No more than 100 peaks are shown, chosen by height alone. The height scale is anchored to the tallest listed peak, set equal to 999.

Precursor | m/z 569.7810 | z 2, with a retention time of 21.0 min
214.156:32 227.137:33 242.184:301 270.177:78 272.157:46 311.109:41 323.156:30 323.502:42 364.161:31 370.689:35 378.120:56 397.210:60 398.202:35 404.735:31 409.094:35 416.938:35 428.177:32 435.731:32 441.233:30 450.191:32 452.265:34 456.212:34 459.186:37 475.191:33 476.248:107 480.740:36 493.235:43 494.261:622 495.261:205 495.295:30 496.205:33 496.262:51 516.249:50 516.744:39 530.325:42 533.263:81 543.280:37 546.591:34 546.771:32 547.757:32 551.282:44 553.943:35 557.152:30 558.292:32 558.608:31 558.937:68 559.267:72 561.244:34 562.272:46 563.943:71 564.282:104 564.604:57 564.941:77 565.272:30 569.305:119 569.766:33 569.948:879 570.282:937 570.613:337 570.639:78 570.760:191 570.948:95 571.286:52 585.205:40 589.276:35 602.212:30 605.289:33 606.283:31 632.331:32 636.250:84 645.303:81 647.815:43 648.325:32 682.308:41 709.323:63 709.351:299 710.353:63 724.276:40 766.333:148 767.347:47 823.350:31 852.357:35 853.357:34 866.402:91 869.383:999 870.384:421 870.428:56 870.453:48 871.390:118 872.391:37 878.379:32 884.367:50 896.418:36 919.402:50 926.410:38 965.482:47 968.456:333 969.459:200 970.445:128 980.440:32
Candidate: (cam)-IVC(cam)SQPYSK (0.85)
Modified residues: carbamidomethylation on the N-terminus and carbamidomethylation on C3
Chemical formula: C49H79N13O16S
Calculated mass: 1137.5488 Da
Precursor error: -1.2 ppm
Explained intensity: 40%
Bonds covered: 5 of 8
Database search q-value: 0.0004
From protein: DNA repair protein XRCC1 (XRCC1, P18887)
Measured neutral mass: 1137.547 Da
Order taken from the database: S4-Q5, Y7-K9
Annotation: a2 242.184; y3 397.210; y4-H2O 476.248; y4 494.261; y4 isotope 495.261; y4 2nd isotope 496.262; y5-NH3 605.289; b5 645.303; y6 709.351; y6 isotope 710.353; y7-NH3 852.357; y7-NH3 isotope 853.357; y7 869.383; y7 isotope 870.384; y7 2nd isotope 871.390; y7 3rd isotope 872.391; y8 968.456; y8 isotope 969.459

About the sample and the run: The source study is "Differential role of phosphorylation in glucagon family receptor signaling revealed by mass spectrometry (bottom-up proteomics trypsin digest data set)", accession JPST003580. The sample analysed here came from Homo sapiens. Protease for the digest: trypsin.